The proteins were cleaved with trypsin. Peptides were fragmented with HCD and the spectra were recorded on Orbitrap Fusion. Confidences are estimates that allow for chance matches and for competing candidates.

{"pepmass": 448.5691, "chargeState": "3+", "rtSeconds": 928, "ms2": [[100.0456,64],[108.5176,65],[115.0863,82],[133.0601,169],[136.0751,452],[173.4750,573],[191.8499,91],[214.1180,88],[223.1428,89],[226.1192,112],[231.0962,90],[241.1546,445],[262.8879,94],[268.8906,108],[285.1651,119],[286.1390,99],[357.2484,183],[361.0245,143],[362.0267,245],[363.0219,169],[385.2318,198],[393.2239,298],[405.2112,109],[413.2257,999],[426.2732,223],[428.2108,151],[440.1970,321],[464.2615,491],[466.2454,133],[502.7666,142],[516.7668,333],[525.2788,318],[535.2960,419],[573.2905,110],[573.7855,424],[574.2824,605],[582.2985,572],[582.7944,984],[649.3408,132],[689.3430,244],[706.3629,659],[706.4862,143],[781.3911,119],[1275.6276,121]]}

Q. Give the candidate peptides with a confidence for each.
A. RQQPQGNAAAFR [near certain]

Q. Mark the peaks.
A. b3 = 413.23; y7 = 706.36; y4 = 464.26; y5 = 535.30; y3 = 393.22; y7-NH3 = 689.34; a3 = 385.23; y9++ = 466.25; y6 = 649.34; b2 = 285.17; int. AAA = 214.12

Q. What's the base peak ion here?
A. Ion b3 is the peak at m/z 413.2257: the first 3 residues (RQQ), charge 1+.

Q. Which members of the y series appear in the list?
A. y3, y4, y5, y6, y7 and y9.